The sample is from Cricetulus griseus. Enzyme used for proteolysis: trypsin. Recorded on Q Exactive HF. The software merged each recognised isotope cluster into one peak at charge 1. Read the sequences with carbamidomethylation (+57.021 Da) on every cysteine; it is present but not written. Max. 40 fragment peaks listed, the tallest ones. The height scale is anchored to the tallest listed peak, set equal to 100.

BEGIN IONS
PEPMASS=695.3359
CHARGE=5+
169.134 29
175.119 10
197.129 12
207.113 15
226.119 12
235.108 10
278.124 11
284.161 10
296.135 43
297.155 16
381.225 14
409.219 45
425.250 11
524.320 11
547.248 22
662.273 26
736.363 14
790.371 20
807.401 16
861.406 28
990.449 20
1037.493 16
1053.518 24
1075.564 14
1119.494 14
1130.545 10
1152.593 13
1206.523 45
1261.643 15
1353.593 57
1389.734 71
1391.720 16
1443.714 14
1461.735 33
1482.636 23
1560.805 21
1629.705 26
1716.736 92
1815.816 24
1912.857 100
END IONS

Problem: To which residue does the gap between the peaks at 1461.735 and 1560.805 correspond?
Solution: The gap comes to 99.070. The residue that fits is valine (V), residue mass 99.068.

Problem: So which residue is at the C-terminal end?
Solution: Arginine, i.e. R.

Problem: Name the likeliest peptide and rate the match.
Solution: ASHLPTEATEKPQAVPVSFEFSEEAKDENER (99%)

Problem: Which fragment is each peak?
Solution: VP-28 internal = 169.134 | y1 = 175.119 | VP internal = 197.129 | SF-28 internal = 207.113 | PQ internal = 226.119 | SF internal = 235.108 | b3-18 = 278.124 | PVS internal = 284.161 | b3 = 296.135 | PQA internal = 297.155 | a4 = 381.225 | b4 = 409.219 | KPQA internal = 425.250 | y4 = 547.248 | y5 = 662.273 | b7 = 736.363 | y6 = 790.371 | b8 = 807.401 | y7 = 861.406 | y8 = 990.449 | b10 = 1037.493 | y9 = 1119.494 | y10 = 1206.523 | y11 = 1353.593 | b14-18 = 1443.714 | b14 = 1461.735 | y12 = 1482.636 | b15 = 1560.805 | y13 = 1629.705 | y14 = 1716.736 | y15 = 1815.816 | y16 = 1912.857

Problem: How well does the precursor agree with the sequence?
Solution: We calculate m/z 695.3359, so the error is 0.0 ppm.

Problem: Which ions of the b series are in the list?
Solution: b3, b4, b7, b8, b10, b14 and b15.

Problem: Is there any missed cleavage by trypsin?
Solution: Yes; the enzyme missed 1, after K26.

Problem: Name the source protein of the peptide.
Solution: Microtubule-associated protein 1B isoform X2 (Map1b, A0A9J7GQS9), residues 1379 to 1409 (other genes whose proteins hold it: 1).